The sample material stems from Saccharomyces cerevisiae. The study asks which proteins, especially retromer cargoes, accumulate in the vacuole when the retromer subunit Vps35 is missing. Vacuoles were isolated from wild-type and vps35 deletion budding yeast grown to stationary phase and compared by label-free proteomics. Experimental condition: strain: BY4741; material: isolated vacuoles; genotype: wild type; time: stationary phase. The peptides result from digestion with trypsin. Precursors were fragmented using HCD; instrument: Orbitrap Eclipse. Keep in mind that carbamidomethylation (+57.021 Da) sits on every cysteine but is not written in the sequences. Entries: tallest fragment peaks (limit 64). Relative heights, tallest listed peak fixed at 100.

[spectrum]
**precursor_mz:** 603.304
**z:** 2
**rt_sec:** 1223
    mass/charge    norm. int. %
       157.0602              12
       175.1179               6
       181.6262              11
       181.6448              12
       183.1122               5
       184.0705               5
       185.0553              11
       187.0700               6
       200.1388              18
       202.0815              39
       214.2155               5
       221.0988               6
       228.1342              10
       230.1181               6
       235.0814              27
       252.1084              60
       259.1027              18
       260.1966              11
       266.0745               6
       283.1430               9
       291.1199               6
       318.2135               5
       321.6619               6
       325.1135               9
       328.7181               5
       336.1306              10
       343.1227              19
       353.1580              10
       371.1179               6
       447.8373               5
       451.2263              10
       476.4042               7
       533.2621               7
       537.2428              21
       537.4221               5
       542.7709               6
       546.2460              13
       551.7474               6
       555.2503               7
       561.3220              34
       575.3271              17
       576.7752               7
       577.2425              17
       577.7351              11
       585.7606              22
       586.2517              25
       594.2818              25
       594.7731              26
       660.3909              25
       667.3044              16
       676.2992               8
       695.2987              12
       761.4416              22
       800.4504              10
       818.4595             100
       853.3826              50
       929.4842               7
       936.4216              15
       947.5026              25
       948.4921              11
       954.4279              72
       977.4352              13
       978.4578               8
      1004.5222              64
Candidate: SNGEGTVSDVIK
Posterior probability: 0.99
Runners-up: -
Modified residues: none; Formula: C49H84N14O21; Calculated monoisotopic mass: 1204.5935 Da; Cleavages seen: 7 of 11; Organism: Saccharomyces cerevisiae; Order not shown by the fragments: S1-N2, S8-V10, I11-K12
Peak labels: [(184.0705, "b2-H2O"), (185.0553, "b2-NH3"), (202.0815, "b2"), (259.1027, "b3"), (260.1966, "y2"), (371.1179, "b4-NH3"), (561.3220, "y5"), (660.3909, "y6"), (761.4416, "y7"), (800.4504, "y8-H2O"), (818.4595, "y8"), (929.4842, "y9-H2O"), (947.5026, "y9"), (1004.5222, "y10")]